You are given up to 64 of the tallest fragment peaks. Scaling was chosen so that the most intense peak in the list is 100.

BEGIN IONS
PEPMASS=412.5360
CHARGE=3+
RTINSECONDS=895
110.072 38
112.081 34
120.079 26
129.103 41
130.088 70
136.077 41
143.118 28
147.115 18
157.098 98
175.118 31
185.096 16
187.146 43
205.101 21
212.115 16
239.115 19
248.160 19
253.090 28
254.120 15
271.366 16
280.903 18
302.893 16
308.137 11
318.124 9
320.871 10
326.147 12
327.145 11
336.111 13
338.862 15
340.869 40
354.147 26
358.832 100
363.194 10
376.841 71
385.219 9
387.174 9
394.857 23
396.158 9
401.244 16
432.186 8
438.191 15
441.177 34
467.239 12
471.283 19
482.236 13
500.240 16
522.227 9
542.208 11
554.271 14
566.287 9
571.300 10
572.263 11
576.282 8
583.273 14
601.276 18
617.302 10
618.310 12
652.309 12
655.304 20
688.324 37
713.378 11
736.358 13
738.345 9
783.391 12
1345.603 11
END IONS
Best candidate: TMTTLSTHDTK (confidence 99%)
Mass error: -0.1 ppm
Matched intensity: 27%
Backbone bonds with an ion: 5 of 10
Source protein: Maltooligosyl trehalose synthase (Cgl2118, Q8NNR9)
Location: 495-505
Residues the ladder does not order: T1-L5, S6-T7
Matched peaks:
| m/z | ion |
|---|---|
| 147.12 | y1 |
| 248.16 | y2 |
| 363.19 | y3 |
| 500.24 | y4 |
| 688.32 | y6 |
| 736.36 | b7 |
| 129.10 | y1-H2O |
| 130.09 | y1-NH3 |
| 482.24 | y4-H2O |
| 583.27 | y5-H2O |
| 783.39 | y7-H2O |
| 617.30 | b6-H2O |
| 205.10 | a2 |
| 308.14 | internal-STH-H2O |
| 326.15 | internal-STH |
| 441.18 | internal-STHD |
| 110.07 | imm. H |

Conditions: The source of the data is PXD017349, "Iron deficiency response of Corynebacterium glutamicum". Sample: Corynebacterium glutamicum ATCC 13032. The sample: strain: ATCC 13032; genotype: wild type; material: cells; medium: glucose minimal medium; time: late exponential phase; treatment: regular iron; dose: 36 µM iron. The digest was prepared with trypsin. Tandem mass spectra were obtained on TripleTOF 6600.